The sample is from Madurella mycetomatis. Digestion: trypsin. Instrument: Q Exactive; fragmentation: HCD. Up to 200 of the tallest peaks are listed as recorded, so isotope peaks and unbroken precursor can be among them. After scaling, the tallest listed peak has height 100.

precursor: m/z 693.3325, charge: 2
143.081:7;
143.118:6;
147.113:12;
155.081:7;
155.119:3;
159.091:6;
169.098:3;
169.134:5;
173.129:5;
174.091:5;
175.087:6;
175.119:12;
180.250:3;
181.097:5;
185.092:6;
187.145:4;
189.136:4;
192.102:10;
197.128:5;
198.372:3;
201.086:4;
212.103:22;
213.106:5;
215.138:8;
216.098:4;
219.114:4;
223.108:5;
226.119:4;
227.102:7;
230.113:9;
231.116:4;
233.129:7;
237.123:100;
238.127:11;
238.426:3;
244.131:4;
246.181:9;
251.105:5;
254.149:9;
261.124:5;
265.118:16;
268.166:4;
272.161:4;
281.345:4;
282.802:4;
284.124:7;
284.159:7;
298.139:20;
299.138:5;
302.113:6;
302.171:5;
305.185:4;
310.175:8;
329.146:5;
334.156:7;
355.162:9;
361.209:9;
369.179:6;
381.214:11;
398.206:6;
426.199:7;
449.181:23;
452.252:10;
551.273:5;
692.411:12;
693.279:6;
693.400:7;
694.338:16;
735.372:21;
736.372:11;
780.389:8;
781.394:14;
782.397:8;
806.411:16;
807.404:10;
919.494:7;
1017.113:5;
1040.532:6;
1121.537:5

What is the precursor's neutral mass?
1384.650 Da, obtained as 2 × (m/z − 1.00728).

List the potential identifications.
TYSDLAGPEAAYK 99%

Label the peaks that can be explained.
y1 147.113, internal-AGP 226.119, a2 237.123, a2 isotope 238.127, b2 265.118, internal-GPE 284.124, internal-PEA 298.139, y2 310.175, internal-AGPE 355.162, internal-PEAA 369.179, y3 381.214, y4 452.252, y7 735.372, y7 isotope 736.372, y8 806.411, y9 919.494, y11 1121.537

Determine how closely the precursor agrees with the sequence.
We calculate m/z 693.3328, so the error is -0.4 ppm.

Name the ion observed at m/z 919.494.
At m/z 919.494: y9, corresponding to the last 9 residues (LAGPEAAYK), charge 1+.

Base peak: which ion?
m/z 237.123: a2, the first 2 residues (TY), charge 1+, minus CO.